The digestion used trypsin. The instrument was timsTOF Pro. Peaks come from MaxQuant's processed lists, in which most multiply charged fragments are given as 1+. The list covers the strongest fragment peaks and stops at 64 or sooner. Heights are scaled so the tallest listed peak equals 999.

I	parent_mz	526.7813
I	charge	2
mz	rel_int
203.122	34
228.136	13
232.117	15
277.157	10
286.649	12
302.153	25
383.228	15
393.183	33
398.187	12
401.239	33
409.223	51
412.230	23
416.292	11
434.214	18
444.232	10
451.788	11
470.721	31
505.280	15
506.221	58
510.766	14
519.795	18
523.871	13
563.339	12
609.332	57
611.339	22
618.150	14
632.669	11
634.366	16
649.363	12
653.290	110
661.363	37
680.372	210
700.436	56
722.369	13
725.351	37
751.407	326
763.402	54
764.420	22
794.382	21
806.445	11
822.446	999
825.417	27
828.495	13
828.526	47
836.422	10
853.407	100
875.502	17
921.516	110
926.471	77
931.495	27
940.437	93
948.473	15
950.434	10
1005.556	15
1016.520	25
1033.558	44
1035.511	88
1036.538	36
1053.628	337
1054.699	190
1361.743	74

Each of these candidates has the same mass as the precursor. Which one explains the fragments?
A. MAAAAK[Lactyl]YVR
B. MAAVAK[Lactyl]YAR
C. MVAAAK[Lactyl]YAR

C; MVAAAK[Lactyl]YAR. Tally of matched b and y ions: 1 for A, 5 for B and 8 for C.

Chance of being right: 0.90
Peaks accounted for: y(7) at 822.446; y(6) at 751.407; y(5) at 680.372; y(8) at 921.516; y(4) at 609.332; y(3) at 409.223; a(2) at 203.122; b(3) at 302.153; b(5) at 444.232